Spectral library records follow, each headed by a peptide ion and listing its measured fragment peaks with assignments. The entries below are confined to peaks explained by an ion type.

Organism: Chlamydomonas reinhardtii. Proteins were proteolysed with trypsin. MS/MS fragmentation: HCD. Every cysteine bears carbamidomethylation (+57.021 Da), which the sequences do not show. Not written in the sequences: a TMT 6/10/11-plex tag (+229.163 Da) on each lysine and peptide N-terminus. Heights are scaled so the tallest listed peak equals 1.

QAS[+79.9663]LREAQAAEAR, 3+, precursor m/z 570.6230
112.087; 0.25 imm R-NH3
115.086; 0.20 int AA-CO
143.081; 0.04 int AA
157.107; 0.10 y1-H2O
158.092; 0.23 y1-NH3
175.118; 0.79 y1
200.102; 0.05 int AQ
229.129; 0.15 y2-NH3
230.169; 1.00 whole tag
246.155; 0.62 y2
330.233; 0.10 a1
358.228; 0.16 b1
384.239; 0.06 b5-H3PO4++
429.263; 0.04 b2
446.236; 0.06 y4
448.761; 0.04 b6-H3PO4++
498.285; 0.12 b3-H3PO4
517.271; 0.17 y5
537.962; 0.41 prec-H3PO4+++
548.308; 0.13 b8-H3PO4++
557.802; 0.05 y10++
583.826; 0.10 b9-H3PO4++
611.367; 0.04 b4-H3PO4
619.346; 0.15 b10-H3PO4++
627.832; 0.05 y12-H3PO4++
645.332; 0.12 y6
683.865; 0.18 b11-H3PO4++
716.367; 0.11 y7
845.409; 0.11 y8
Match confidence: firm, 99%

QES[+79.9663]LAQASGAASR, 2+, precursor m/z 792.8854
112.086; 0.11 imm R-NH3
158.092; 0.28 y1-NH3
175.118; 0.57 y1
230.169; 1.00 whole tag
245.123; 0.12 y2-NH3
316.160; 0.14 y3-NH3
330.233; 0.33 a1
333.186; 0.08 y3
358.227; 0.50 b1
459.275; 0.11 a2
487.271; 0.38 b2
548.276; 0.07 y6
556.291; 0.28 b3-H3PO4
669.376; 0.09 b4-H3PO4
740.412; 0.13 b5-H3PO4
747.373; 0.08 y8
818.407; 0.08 y9
1000.514; 0.11 y11-H3PO4
1083.558; 0.11 b9-H3PO4
1129.553; 0.09 y12-H3PO4
Match confidence: firm, 99%

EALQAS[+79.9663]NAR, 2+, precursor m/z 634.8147
112.087; 0.03 imm R-NH3
158.092; 0.07 y1-NH3
175.118; 0.19 y1
230.169; 0.17 whole tag
331.216; 0.06 a1
343.171; 0.01 y3-NH3
359.211; 0.10 b1
360.198; 0.02 y3
430.249; 0.08 b2
500.258; 0.02 y5-H3PO4
515.339; 0.01 a3
543.331; 0.15 b3
585.823; 1.00 prec-H3PO4++
628.311; 0.04 y6-H3PO4
671.388; 0.13 b4
741.400; 0.03 y7-H3PO4
812.435; 0.12 y8-H3PO4
925.488; 0.02 b7-H3PO4
996.524; 0.01 b8-H3PO4
Match confidence: firm, 99%